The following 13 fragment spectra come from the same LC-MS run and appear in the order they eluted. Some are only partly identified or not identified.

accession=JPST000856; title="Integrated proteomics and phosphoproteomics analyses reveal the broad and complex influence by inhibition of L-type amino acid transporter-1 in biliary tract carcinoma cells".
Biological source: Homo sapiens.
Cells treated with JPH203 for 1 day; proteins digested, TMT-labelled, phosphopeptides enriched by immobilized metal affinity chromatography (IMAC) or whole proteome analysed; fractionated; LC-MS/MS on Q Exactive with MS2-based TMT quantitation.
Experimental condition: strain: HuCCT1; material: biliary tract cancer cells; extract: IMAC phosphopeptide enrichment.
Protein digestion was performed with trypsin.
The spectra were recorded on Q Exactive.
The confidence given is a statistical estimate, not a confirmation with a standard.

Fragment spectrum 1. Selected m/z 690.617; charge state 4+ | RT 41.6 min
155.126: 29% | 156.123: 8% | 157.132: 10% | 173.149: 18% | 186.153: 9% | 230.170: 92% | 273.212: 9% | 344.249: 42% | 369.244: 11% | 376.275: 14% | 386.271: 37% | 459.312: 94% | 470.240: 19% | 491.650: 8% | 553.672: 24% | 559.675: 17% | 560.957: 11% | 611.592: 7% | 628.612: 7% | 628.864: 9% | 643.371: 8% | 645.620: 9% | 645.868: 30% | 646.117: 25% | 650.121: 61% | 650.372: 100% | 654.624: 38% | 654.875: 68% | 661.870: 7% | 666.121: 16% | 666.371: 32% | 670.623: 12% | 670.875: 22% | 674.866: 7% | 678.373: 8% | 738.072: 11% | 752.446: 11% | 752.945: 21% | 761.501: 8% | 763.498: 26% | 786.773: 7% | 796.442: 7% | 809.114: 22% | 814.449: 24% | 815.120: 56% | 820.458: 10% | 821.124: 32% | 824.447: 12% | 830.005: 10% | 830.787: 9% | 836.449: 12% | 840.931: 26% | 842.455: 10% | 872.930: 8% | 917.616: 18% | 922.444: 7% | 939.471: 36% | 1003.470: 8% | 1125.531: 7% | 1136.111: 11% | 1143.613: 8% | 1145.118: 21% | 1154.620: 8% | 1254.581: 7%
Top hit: (tmt)-RPM(ox)EEDGEEK(tmt)S(ph)PSK(tmt)K(tmt)
Match probability: 90%
Lower-ranked matches: nothing close
Peak labels: 230.170 [cleaved tag]; 376.275 [y1]; 386.271 [b1]; 459.312 [y4^2]; 666.121 [p-H3PO4^4]; 666.371 [p-H3PO4^4+i]; 824.447 [b5-CH4SO]; 830.005 [y9-H3PO4^2]; 872.930 [b11-H3PO4^2]; 917.616 [y4]; 939.471 [b6-CH4SO]; 1003.470 [b6]; 1125.531 [b8-CH4SO]; 1254.581 [b9-CH4SO]

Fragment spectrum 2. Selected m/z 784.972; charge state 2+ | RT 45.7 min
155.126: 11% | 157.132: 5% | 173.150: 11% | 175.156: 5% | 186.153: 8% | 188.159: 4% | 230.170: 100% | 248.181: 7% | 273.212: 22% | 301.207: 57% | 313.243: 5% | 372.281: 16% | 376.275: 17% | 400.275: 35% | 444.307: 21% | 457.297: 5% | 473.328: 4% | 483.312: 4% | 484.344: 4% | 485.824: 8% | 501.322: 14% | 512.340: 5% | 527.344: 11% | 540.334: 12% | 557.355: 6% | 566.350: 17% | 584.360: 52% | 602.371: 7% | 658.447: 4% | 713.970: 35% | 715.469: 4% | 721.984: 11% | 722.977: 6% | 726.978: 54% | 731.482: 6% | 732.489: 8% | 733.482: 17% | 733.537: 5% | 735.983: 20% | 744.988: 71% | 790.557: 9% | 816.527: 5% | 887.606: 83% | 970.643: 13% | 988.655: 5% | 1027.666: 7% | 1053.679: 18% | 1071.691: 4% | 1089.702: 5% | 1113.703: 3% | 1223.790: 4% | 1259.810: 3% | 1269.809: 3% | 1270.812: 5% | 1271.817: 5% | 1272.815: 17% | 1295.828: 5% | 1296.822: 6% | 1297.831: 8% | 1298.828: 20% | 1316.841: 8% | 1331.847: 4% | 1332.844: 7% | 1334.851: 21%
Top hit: (tmt)-AVTT(ph)PGK(tmt)K(tmt)
Match probability: 99%
Lower-ranked matches: nothing close
Peak labels: 230.170 [cleaved tag]; 273.212 [a1]; 301.207 [b1]; 372.281 [a2]; 376.275 [y1]; 400.275 [b2]; 444.307 [y4^2]; 473.328 [a3]; 483.312 [b3-H2O]; 485.824 [y5-H3PO4^2]; 501.322 [b3]; 512.340 [internal PGK(tmt)]; 584.360 [b4-H3PO4]; 733.537 [y2]; 735.983 [p-H3PO4^2]; 790.557 [y3]; 887.606 [y4]; 970.643 [y5-H3PO4]; 1071.691 [y6-H3PO4]

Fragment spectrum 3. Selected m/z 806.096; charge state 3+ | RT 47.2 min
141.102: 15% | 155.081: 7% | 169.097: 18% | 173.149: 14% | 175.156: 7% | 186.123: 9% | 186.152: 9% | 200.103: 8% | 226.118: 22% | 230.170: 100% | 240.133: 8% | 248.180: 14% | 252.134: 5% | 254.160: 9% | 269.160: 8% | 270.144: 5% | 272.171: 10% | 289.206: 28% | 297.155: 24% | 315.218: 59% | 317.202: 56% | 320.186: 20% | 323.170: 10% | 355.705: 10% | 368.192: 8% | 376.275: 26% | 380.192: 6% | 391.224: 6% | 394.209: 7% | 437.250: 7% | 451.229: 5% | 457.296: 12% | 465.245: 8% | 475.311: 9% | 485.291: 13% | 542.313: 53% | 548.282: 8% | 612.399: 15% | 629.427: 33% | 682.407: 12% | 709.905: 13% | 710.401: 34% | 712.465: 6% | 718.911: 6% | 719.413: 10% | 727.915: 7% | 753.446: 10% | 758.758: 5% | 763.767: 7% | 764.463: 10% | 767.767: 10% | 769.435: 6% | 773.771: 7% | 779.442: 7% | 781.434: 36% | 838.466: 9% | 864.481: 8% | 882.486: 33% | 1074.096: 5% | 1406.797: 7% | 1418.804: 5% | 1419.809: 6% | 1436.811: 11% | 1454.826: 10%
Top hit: (tmt)-SPAGPAATPAQAQAAST(ph)PRK(tmt)
Match probability: 90%
Lower-ranked matches: nothing close
Peak labels: 141.102 [internal PA-CO]; 155.081 [internal GP]; 169.097 [internal PA]; 200.103 [internal AQ]; 226.118 [internal PAG]; 230.170 [cleaved tag]; 240.133 [internal PAA]; 252.134 [internal ATP-H2O]; 254.160 [internal PR]; 270.144 [internal ATP]; 289.206 [a1]; 297.155 [internal PAQ]; 315.218 [y3^2]; 317.202 [b1]; 323.170 [internal PAGP]; 368.192 [internal PAQA]; 376.275 [y1]; 394.209 [internal PAGPA]; 457.296 [a3]; 465.245 [internal PAGPAA]; 485.291 [b3]; 542.313 [b4]; 612.399 [y3-NH3]; 629.427 [y3]; 682.407 [a6]; 710.401 [b6]; 712.465 [y4-H3PO4]; 718.911 [y12-H3PO4^2]; 753.446 [a7]; 769.435 [y13-H3PO4^2]; 781.434 [b7]; 864.481 [b8-H2O]; 882.486 [b8]; 1436.811 [y12-H3PO4]

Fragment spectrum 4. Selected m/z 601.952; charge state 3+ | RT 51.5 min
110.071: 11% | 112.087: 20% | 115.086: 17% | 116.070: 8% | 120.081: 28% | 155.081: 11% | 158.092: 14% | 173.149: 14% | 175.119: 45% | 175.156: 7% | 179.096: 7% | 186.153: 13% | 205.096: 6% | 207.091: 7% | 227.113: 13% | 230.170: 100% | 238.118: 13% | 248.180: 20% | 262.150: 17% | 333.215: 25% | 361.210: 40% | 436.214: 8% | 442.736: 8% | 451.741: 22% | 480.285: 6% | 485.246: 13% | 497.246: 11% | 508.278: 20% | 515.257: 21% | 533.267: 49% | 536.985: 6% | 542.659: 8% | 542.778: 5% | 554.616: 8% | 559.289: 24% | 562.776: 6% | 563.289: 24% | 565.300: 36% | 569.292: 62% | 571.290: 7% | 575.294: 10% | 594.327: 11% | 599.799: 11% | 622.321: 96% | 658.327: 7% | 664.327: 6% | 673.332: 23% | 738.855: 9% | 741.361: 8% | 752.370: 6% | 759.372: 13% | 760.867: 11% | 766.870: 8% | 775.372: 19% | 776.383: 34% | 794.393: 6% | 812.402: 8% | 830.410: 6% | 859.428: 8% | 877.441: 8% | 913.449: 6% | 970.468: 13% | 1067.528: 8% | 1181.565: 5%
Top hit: (tmt)-MFGGPGT(ph)ASRPSSSR
Match probability: 65%
Lower-ranked matches: (tmt)-MFGGPGTAS(ph)RPSSSR, probability 30%
Same sequence; the site is what is uncertain.
Peak labels (best match): 112.087 [Imm-R-NH3]; 120.081 [Imm-F]; 155.081 [internal GP]; 158.092 [y1-NH3]; 175.119 [y1]; 205.096 [internal FG]; 230.170 [cleaved tag]; 262.150 [y2]; 333.215 [a1]; 361.210 [b1]; 436.214 [y4]; 480.285 [a2]; 508.278 [b2]; 515.257 [y5-H2O]; 533.267 [y5]; 542.778 [y11-H3PO4^2]; 565.300 [b3]; 569.292 [p-H3PO4^3]; 571.290 [y12-H3PO4^2]; 594.327 [a4]; 599.799 [y13-H3PO4^2]; 622.321 [b4]; 673.332 [y14-H3PO4^2]; 759.372 [y7-NH3]; 830.410 [y8-NH3]; 859.428 [b7-H3PO4]

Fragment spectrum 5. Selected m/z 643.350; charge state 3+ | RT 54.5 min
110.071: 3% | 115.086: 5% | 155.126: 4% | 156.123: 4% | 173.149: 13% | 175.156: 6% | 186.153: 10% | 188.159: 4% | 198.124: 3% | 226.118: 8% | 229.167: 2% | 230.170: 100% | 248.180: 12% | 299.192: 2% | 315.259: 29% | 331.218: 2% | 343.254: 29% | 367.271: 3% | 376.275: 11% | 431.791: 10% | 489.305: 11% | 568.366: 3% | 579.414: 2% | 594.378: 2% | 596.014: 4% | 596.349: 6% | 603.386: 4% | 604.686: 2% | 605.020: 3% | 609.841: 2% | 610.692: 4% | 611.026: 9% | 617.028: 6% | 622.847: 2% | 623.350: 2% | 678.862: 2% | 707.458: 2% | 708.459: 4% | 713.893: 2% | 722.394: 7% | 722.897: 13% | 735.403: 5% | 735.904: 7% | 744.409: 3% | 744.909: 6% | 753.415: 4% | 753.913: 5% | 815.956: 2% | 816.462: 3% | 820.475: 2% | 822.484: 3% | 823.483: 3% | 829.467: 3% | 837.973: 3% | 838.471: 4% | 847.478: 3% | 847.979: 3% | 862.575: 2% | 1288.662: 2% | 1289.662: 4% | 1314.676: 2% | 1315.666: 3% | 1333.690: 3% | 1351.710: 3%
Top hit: (tmt)-LPQTS(ph)DDEK(tmt)K(tmt)
Match probability: 55%
Lower-ranked matches: (tmt)-LPQT(ph)SDDEK(tmt)K(tmt), probability 40%
Same sequence; the site is what is uncertain.
Peak labels (best match): 230.170 [cleaved tag]; 315.259 [a1]; 343.254 [b1]; 367.271 [y2^2]; 376.275 [y1]; 431.791 [y3^2]; 489.305 [y4^2]; 568.366 [b3]; 610.692 [p-H3PO4^3]; 611.026 [p-H3PO4^3+i]; 744.409 [y9-H3PO4^2]; 744.909 [y9-H3PO4^2+i]; 862.575 [y3]

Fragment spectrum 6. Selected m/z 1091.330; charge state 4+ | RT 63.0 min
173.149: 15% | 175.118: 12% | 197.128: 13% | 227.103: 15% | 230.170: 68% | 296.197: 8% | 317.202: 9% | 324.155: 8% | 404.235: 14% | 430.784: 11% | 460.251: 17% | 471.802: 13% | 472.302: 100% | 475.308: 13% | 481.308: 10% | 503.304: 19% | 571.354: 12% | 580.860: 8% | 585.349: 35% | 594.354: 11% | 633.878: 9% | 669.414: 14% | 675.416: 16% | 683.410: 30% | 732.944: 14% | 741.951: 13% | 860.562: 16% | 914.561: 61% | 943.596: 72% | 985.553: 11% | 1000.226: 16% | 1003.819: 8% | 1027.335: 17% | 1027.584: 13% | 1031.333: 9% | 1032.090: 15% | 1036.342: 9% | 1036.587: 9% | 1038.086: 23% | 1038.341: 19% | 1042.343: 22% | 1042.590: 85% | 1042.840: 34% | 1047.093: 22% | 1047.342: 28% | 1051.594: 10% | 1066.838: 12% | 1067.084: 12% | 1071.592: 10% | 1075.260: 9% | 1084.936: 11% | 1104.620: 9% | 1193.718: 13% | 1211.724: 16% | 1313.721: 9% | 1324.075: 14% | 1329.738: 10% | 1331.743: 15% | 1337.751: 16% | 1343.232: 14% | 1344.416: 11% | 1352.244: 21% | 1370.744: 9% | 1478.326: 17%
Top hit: (tmt)-SSVK(tmt)T(ph)PEPVVPTAPELRPSTSTDRPVT(ph)PK(tmt)PTSR
Match probability: 75%
Lower-ranked matches: nothing close
Peak labels: 175.118 [y1]; 230.170 [cleaved tag]; 296.197 [internal PVV]; 317.202 [b1]; 324.155 [internal PEP]; 404.235 [b2]; 430.784 [b4^2]; 460.251 [y4]; 472.302 [b5-H3PO4^2]; 475.308 [a3]; 503.304 [b3]; 585.349 [b7-H3PO4^2]; 633.878 [b8-H3PO4^2]; 675.416 [y10-H3PO4^2]; 683.410 [b9-H3PO4^2]; 732.944 [b10-H3PO4^2]; 860.562 [b4]; 914.561 [y6]; 943.596 [b5-H3PO4]; 1066.838 [p-H3PO4^4]; 1067.084 [p-H3PO4^4+i]; 1193.718 [y9-H3PO4]

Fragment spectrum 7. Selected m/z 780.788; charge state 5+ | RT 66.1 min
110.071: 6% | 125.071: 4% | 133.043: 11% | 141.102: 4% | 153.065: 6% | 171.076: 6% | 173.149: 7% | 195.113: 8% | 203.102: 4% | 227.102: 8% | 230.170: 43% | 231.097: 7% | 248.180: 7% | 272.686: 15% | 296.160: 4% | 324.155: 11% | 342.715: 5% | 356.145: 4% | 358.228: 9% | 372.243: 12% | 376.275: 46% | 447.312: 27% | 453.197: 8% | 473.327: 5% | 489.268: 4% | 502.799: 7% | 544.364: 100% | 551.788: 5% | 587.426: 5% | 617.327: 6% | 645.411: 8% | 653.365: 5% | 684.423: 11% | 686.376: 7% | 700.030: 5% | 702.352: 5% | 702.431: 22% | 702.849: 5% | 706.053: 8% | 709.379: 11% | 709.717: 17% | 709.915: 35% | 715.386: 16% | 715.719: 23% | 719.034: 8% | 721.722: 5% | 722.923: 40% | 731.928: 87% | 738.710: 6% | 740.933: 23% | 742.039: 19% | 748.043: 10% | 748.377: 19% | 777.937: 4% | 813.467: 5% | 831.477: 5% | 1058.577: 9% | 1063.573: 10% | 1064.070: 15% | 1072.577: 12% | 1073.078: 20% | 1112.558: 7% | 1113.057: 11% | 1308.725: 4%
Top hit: (tmt)-K(tmt)SS(ph)FNVSDVARPEAAGSPPEEGGC(cam)TEGTPAK(tmt)
Match probability: 60%
Lower-ranked matches: (tmt)-K(tmt)S(ph)SFNVSDVARPEAAGSPPEEGGC(cam)TEGTPAK(tmt), probability 30%
Same sequence; the site is what is uncertain.
Peak labels (best match): 133.043 [Imm-C(cam)]; 230.170 [cleaved tag]; 272.686 [y3^2]; 324.155 [internal PPE]; 342.715 [y5-H2O^2]; 356.145 [internal PEE]; 372.243 [b3-H3PO4^2]; 376.275 [y1]; 447.312 [y2]; 453.197 [internal PPEE]; 502.799 [b5-H3PO4^2]; 544.364 [y3]; 551.788 [b5^2]; 587.426 [b1]; 645.411 [y4]; 653.365 [b8-H3PO4^2]; 684.423 [y5-H2O]; 700.030 [b15^3]; 702.352 [b8^2]; 702.431 [y5]; 702.849 [b8^2+i]; 719.034 [b16^3]; 748.043 [b17^3]; 748.377 [b17^3+i]; 813.467 [a3]; 831.477 [y6]; 1072.577 [b17-H3PO4^2]; 1073.078 [b17-H3PO4^2+i]; 1112.558 [b17-H2O^2]; 1113.057 [b17-NH3^2]

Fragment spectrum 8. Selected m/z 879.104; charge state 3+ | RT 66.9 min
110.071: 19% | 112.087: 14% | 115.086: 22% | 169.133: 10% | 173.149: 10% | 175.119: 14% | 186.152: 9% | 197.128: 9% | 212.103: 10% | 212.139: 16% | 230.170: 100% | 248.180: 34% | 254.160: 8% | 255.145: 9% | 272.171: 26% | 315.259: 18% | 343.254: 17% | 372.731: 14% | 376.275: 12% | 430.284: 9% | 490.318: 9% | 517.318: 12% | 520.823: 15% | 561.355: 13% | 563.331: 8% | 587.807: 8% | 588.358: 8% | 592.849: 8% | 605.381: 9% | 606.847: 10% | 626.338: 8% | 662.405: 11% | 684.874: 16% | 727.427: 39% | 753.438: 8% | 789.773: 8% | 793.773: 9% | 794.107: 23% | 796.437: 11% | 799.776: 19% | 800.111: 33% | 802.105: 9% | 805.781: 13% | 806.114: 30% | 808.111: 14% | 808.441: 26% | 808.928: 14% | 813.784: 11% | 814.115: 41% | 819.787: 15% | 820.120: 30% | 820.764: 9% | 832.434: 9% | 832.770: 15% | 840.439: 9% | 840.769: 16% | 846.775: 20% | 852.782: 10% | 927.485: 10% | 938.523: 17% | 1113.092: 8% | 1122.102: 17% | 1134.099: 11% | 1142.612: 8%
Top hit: (tmt)-LSSARPGGLGSSS(ph)LY(ph)GLGASRPR
Match probability: 50%
Lower-ranked matches: (tmt)-LSSARPGGLGSS(ph)SLY(ph)GLGASRPR, probability 15%; (tmt)-LSSARPGGLGSS(ph)S(ph)LYGLGASRPR, probability 15%
Same sequence; the site is what is uncertain.
Peak labels (best match): 112.087 [Imm-R-NH3]; 175.119 [y1]; 212.103 [internal PGG]; 230.170 [cleaved tag]; 254.160 [y2-H2O]; 255.145 [y2-NH3]; 272.171 [y2]; 315.259 [a1]; 343.254 [b1]; 372.731 [b5^2]; 430.284 [b2]; 517.318 [b3]; 563.331 [b10^2]; 588.358 [b4]; 606.847 [b11^2]; 626.338 [y6-NH3]; 684.874 [b13-H3PO4^2]; 727.427 [b5-NH3]; 796.437 [y8-NH3]; 938.523 [b8-NH3]

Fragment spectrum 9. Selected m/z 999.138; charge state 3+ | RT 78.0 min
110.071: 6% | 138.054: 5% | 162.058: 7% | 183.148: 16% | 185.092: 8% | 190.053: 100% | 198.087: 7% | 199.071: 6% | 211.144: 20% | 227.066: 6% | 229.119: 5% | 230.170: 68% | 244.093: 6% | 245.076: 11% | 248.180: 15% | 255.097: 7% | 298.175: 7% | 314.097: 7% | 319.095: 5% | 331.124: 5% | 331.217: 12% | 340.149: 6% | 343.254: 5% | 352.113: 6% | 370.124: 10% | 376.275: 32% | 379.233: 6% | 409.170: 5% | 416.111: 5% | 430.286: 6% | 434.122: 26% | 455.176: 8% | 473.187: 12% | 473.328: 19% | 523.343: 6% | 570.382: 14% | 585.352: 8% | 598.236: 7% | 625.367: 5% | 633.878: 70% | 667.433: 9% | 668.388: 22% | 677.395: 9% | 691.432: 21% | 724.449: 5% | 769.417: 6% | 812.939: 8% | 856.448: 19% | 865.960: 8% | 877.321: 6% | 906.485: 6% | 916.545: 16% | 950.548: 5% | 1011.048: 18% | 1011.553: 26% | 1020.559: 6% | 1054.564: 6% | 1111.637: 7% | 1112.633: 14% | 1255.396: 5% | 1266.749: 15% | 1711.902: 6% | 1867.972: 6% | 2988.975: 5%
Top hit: (ac)-M(ox)EDLDQSPLVSSSDS(ph)PPRPQPAFK(tmt)
Match probability: 70%
Lower-ranked matches: (ac)-M(ox)EDLDQSPLVSSS(ph)DSPPRPQPAFK(tmt), probability 25%
Same sequence; the site is what is uncertain.
Peak labels (best match): 162.058 [a1]; 183.148 [internal PL-CO]; 185.092 [internal SP]; 190.053 [b1]; 211.144 [internal PL]; 227.066 [internal ED-H2O]; 229.119 [internal DL]; 230.170 [cleaved tag]; 244.093 [internal DQ]; 245.076 [internal ED]; 255.097 [b2-CH4SO]; 298.175 [internal SPL]; 319.095 [b2]; 331.124 [internal DQS]; 370.124 [b3-CH4SO]; 376.275 [y1]; 416.111 [b3-H2O]; 434.122 [b3]; 473.187 [internal EDLD]; 523.343 [y2]; 585.352 [y8^2]; 598.236 [b5-CH4SO]; 625.367 [y9-NH3^2]; 633.878 [y9^2]; 668.388 [y10-H3PO4^2]; 691.432 [y4]; 769.417 [y12-H3PO4^2]; 812.939 [y13-H3PO4^2]; 856.448 [y14-H3PO4^2]; 877.321 [b7]; 916.545 [y6]; 1011.048 [y17-H3PO4^2]; 1011.553 [y17-H3PO4^2+i]; 1054.564 [y18-H3PO4^2]; 1266.749 [y9]; 1711.902 [y14-H3PO4]

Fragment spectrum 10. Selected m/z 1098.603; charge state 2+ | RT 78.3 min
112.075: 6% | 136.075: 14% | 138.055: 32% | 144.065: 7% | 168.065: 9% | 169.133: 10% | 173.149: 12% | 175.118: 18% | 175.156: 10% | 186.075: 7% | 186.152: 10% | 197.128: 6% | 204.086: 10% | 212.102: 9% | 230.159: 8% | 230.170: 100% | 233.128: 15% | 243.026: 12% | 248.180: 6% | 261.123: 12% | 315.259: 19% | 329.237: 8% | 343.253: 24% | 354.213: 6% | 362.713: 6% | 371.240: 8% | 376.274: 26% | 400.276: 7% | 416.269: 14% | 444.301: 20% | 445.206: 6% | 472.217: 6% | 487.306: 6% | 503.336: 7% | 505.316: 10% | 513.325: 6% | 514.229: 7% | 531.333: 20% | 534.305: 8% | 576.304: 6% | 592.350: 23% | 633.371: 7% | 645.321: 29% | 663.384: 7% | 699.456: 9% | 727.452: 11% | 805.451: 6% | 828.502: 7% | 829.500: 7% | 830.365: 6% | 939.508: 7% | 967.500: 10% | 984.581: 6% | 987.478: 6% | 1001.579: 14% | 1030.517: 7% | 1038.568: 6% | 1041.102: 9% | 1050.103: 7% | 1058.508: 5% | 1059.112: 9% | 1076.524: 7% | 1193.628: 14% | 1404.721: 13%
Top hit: (tmt)-LTSPVTSIS(ph)PIQASEK(tmt)
Match probability: 60%
Lower-ranked matches: (tmt)-LTSPVTS(ph)ISPIQASEK(tmt), probability 35%
Same sequence; the site is what is uncertain.
Peak labels (best match): 230.170 [cleaved tag]; 315.259 [a1]; 343.253 [b1]; 376.274 [y1]; 444.301 [b2]; 487.306 [y2-H2O]; 503.336 [a3]; 505.316 [y2]; 513.325 [b3-H2O]; 531.333 [b3]; 592.350 [y3]; 663.384 [y4]; 699.456 [a5]; 727.452 [b5]; 828.502 [b6]; 829.500 [b6+i]; 1001.579 [y7]

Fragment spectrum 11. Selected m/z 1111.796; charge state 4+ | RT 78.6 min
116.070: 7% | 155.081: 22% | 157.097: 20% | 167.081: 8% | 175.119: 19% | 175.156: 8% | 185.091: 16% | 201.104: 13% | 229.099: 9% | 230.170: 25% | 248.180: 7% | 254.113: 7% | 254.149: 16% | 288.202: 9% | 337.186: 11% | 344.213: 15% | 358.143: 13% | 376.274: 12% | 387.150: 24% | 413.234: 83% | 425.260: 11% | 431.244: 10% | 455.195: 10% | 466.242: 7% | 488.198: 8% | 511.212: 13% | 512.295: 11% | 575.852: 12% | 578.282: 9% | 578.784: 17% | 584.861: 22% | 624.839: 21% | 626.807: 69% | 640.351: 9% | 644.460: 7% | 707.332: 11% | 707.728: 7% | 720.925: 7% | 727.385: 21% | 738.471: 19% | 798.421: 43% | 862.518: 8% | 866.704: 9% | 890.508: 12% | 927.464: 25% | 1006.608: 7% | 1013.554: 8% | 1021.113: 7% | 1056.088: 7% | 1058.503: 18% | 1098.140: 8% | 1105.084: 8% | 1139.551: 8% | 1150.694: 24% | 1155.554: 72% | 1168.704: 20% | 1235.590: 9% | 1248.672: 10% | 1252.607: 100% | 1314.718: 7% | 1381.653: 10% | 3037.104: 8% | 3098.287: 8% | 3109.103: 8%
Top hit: (tmt)-NS(ph)PVTK(tmt)TPPRDLPTIPGVTS(ph)PSSDEPPMEASQSHLR
Match probability: 25%
Lower-ranked matches: (tmt)-NS(ph)PVTK(tmt)T(ph)PPRDLPTIPGVTSPSSDEPPMEASQSHLR, probability 20%; (tmt)-NS(ph)PVTK(tmt)TPPRDLPTIPGVTSPSS(ph)DEPPMEASQSHLR, probability 10%; (tmt)-NS(ph)PVTK(tmt)TPPRDLPTIPGVTSPS(ph)SDEPPMEASQSHLR, probability 10%
Same sequence; the site is what is uncertain.
Peak labels (best match): 155.081 [internal PG]; 157.097 [internal GV]; 167.081 [internal PS-H2O]; 175.119 [y1]; 185.091 [internal PS]; 201.104 [internal PM-CO]; 229.099 [internal PM]; 230.170 [cleaved tag]; 254.149 [internal PGV]; 288.202 [y2]; 344.213 [b1]; 358.143 [internal PME]; 387.150 [internal PSSD]; 413.234 [b2-H3PO4]; 425.260 [y3]; 455.195 [internal EPPM]; 466.242 [internal PPRD]; 511.212 [b2]; 512.295 [y4]; 578.282 [y10^2]; 584.861 [b7-H3PO4^2]; 624.839 [b7-H2O^2]; 626.807 [y11^2]; 640.351 [y5]; 707.332 [b4]; 727.385 [y6]; 798.421 [y7]; 927.464 [y8]; 1058.503 [y9]; 1155.554 [y10]; 1168.704 [b7-H3PO4]; 1235.590 [y11-NH3]; 1248.672 [b7-H2O]; 1252.607 [y11]; 1381.653 [y12]

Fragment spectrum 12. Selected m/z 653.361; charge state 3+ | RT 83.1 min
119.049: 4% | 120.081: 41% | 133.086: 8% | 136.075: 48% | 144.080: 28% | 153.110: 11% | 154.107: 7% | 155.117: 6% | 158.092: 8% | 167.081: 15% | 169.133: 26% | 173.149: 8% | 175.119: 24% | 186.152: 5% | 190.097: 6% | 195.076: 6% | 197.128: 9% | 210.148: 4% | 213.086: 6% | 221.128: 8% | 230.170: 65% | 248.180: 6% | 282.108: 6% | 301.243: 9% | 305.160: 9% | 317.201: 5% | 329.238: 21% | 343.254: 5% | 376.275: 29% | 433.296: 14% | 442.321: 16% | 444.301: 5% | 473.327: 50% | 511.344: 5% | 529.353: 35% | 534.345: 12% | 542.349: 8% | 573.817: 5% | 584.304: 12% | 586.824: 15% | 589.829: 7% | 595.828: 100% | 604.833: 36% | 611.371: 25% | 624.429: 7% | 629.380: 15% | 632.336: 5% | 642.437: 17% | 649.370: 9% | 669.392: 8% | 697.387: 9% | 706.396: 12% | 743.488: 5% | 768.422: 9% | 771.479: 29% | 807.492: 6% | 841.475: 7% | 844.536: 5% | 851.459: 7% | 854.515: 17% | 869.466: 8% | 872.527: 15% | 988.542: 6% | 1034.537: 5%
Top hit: (tmt)-VLSLETYPVSS(ph)PK(tmt)
Match probability: 90%
Lower-ranked matches: (tmt)-VLSLETYPVS(ph)SPK(tmt), probability 5%
Same sequence; the site is what is uncertain.
Peak labels (best match): 136.075 [Imm-Y]; 230.170 [cleaved tag]; 301.243 [a1]; 329.238 [b1]; 376.275 [y1]; 442.321 [b2]; 473.327 [y2]; 511.344 [b3-H2O]; 529.353 [b3]; 542.349 [y3-H3PO4]; 624.429 [b4-H2O]; 629.380 [y4-H3PO4]; 642.437 [b4]; 743.488 [a5]; 771.479 [b5]; 844.536 [a6]; 854.515 [b6-H2O]; 872.527 [b6]

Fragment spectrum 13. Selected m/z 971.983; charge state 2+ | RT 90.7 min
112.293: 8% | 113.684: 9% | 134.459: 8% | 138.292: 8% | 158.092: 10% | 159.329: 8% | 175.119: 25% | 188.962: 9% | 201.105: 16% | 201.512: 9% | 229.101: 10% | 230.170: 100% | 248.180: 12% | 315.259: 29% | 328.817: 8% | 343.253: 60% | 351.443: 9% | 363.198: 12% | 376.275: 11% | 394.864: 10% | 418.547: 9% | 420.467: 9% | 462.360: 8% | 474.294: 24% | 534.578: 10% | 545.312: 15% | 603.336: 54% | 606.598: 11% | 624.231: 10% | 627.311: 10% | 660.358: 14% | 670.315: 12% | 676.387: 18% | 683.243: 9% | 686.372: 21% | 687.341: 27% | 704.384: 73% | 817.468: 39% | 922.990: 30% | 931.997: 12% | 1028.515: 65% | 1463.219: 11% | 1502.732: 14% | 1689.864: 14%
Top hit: (tmt)-LMETIPMIPSAS(ph)TSR
Match probability: 50%
Lower-ranked matches: (tmt)-LMETIPMIPS(ph)ASTSR, probability 45%
Same sequence; the site is what is uncertain.
Peak labels (best match): 158.092 [y1-NH3]; 175.119 [y1]; 201.105 [internal PM-CO]; 229.101 [internal PM]; 230.170 [cleaved tag]; 315.259 [a1]; 343.253 [b1]; 363.198 [y3]; 474.294 [b2]; 603.336 [b3]; 676.387 [a4]; 686.372 [b4-H2O]; 687.341 [y7-H3PO4]; 704.384 [b4]; 817.468 [b5]; 922.990 [p-H3PO4^2]; 1028.515 [y10-H3PO4]; 1502.732 [y14-H3PO4]